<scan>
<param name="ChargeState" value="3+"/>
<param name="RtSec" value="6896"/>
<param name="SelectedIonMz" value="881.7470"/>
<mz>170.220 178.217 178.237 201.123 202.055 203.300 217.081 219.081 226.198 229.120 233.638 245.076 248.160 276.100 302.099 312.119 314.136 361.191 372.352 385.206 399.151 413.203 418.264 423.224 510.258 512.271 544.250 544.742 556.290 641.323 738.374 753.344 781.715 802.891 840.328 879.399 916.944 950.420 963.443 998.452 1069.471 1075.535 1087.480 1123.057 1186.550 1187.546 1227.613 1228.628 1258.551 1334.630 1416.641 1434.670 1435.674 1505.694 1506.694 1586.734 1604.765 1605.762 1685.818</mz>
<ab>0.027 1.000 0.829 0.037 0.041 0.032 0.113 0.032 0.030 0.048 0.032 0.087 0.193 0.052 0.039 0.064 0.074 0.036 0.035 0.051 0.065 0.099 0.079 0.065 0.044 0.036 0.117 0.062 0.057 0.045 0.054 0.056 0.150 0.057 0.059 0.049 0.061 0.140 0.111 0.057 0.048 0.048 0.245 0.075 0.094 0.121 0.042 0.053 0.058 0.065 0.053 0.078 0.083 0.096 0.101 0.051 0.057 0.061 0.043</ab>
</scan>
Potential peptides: {"DEGPPSEVVEVATFVHAC[Carbamidomethyl]EGDAVTK": "very strong, 99%"}
Modified residues: carbamidomethylation on C18
Elemental formula: C113H175N29O42S
Monoisotopic mass: 2642.2170 Da
Organism: Arabidopsis thaliana
Peak annotations:
y4-NH3++: 201.123
a2+: 217.081
b2+: 245.076
y2+: 248.160
b3+: 302.099
internal-PSE: 314.136
b4+: 399.151
internal-PSEV: 413.203
y4+: 418.264
internal-PPSEV: 510.258
internal-PSEVV: 512.271
y10++: 544.250
y14++: 753.344
y15++: 802.891
y8+: 879.399
y17++: 916.944
y9+: 950.420
y10-H2O+: 1069.471
y10+: 1087.480
y21++: 1123.057
y11+: 1186.550
y11+ M+1: 1187.546
y13-H2O+: 1416.641
y13+: 1434.670
y13+ M+1: 1435.674
y14+: 1505.694
y14+ M+1: 1506.694
y15-H2O+: 1586.734
y15+: 1604.765
y15+ M+1: 1605.762

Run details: The material is from Arabidopsis thaliana. The sample: strain: Col-0; method: IP-MS, 140 min gradient, Orbitrap. Peptides were produced with trypsin as the protease. Fragmentation | HCD.